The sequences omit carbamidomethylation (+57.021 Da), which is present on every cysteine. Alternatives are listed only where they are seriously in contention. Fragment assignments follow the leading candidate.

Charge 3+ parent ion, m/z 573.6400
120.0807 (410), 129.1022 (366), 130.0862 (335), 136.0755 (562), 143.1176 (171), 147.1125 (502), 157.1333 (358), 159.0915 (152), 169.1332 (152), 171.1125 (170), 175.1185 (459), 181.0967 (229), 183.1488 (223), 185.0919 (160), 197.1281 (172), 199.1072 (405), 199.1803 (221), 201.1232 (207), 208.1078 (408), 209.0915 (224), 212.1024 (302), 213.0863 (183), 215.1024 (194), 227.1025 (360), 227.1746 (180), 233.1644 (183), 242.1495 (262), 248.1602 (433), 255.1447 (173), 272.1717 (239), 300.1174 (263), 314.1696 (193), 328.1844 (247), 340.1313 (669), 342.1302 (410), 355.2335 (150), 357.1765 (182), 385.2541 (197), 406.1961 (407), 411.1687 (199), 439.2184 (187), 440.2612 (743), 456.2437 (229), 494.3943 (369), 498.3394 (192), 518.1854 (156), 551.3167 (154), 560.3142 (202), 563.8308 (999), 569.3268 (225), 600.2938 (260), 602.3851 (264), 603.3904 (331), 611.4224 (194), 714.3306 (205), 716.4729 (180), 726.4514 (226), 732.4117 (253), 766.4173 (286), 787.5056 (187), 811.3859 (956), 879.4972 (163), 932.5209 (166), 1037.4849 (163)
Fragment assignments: y1 +R at 175.1185, y2 +P at 272.1717, y4 +PA at 440.2612, y5 +C at 600.2938, y6 +N at 714.3306, y7 +P at 811.3859, y7^2 at 406.1961, y9 +PE at 1037.4849, b2 +QL at 242.1495, b3 +D at 357.1765, b4 +V at 456.2437, b5 +L at 569.3268, y2-17 at 255.1447, b4-17 at 439.2184, b5-18 at 551.3167, int. LDV at 328.1844
Likeliest peptide: QLDVLLPEPNCPAPR, probability 0.90
PTMs: only the fixed ones; Monoisotopic mass: 1717.8821 Da; Precursor mass error: +9.3 ppm; Explained intensity: 27%; Backbone bonds with an ion: 11 of 14; Observed mass: 1717.898 Da; Order not fixed by the main ion series: Q1-L2, P7-E8, P12-A13

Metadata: Species sampled: Homo sapiens. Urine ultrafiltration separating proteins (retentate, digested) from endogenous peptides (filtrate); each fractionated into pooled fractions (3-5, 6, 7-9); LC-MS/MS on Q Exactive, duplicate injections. Conditions of this sample: material: urine; clinical group: healthy; extract: protein fraction (ultrafiltration retentate, digested); fraction: fraction 3-5; method: LC-MS/MS, Q Exactive. Frag. method: HCD.